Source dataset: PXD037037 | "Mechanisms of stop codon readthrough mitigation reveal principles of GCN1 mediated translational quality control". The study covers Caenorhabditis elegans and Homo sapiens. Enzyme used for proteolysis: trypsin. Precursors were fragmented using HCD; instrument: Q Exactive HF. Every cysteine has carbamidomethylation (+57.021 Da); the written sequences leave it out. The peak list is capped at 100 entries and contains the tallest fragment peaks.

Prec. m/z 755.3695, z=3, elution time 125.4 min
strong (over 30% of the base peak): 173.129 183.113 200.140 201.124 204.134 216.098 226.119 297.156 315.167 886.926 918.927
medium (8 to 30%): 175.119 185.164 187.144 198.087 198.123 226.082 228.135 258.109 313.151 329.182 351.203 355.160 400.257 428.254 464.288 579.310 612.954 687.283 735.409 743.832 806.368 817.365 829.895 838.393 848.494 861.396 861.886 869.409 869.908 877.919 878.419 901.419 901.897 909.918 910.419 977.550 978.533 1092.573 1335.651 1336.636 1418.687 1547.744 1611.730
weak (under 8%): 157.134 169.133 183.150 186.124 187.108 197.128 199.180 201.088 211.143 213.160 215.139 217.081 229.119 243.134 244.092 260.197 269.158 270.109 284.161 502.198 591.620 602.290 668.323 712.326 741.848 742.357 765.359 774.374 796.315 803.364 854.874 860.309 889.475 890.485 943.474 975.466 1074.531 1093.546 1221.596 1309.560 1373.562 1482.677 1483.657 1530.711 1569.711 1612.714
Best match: VTNLPQEM[Oxidation]NEDELRDLFGK
Reliability: near certain
Molecular formula: C96H154N26O35S | Theoretical neutral mass: 2263.0791 Da | Error: +3.4 ppm | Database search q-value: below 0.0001 | Source protein: Eukaryotic translation initiation factor 3 subunit G (eif-3.G, Q19706) | Location: 186-204 | Stretches of unproven order: V1-T2, P5-Q6, G18-K19
Marked peaks: 204.13: y2 | 351.20: y3 | 464.29: y4 | 579.31: y5 | 735.41: y6 | 848.49: y7 | 977.55: y8 | 1092.57: y9 | 1221.60: y10 | 1335.65: y11 | 668.32: y11++ | 1482.68: y12 | 741.85: y12++ | 1611.73: y13 | 806.37: y13++ | 918.93: y15++ | 975.47: y16++ | 201.12: b2 | 315.17: b3 | 428.25: b4 | 186.12: y2-H2O | 187.11: y2-NH3 | 1418.69: y12-CH4SO | 774.37: y13-CH4SO++ | 861.40: y14-H2O++ | 861.89: y14-NH3++ | 886.93: y15-CH4SO++ | 909.92: y15-H2O++ | 910.42: y15-NH3++ | 183.11: b2-H2O | 297.16: b3-H2O | 173.13: a2 | 400.26: a4 | 183.15: internal-LP-CO | 198.09: internal-TN-H2O | 198.12: internal-PQ-CO | 200.14: internal-NL-CO | 211.14: internal-LP | 215.14: internal-EL-CO | 216.10: internal-TN | 226.08: internal-NE-H2O | 226.12: internal-PQ | 228.14: internal-NL | 229.12: internal-DL | 243.13: internal-EL | 244.09: internal-NE | 258.11: internal-QE | 329.18: internal-TNL | 355.16: internal-PQE | 502.20: internal-PQEM[Oxidation]